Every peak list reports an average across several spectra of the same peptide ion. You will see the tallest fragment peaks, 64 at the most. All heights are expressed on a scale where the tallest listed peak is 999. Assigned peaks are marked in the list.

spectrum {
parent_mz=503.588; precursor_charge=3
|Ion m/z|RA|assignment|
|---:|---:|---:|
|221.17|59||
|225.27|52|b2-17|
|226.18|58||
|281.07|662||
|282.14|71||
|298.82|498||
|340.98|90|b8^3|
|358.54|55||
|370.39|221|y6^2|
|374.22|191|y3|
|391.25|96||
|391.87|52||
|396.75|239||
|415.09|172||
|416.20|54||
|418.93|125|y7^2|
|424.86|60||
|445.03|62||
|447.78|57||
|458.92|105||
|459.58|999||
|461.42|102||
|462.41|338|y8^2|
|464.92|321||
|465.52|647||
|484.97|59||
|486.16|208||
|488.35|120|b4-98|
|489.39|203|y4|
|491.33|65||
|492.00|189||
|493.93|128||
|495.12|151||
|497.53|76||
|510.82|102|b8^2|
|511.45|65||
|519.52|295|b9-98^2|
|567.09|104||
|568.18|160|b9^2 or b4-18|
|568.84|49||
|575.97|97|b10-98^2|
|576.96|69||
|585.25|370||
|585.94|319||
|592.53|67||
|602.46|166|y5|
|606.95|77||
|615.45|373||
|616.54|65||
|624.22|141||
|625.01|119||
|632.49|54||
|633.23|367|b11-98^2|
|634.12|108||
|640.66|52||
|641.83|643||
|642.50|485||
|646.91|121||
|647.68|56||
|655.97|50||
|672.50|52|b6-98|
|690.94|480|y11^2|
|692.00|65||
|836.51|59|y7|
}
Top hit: KLYT(+79.97)SPHIDINK, probability 0.50; alternatively KLYTS(+79.97)PHIDINK, probability 0.45
Positional isomers that this scan does not fully resolve.

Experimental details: Organism(s): Plasmodium falciparum. Precursor fragmentation: CID. MS2 resolution: low (0.5 m/z tolerance).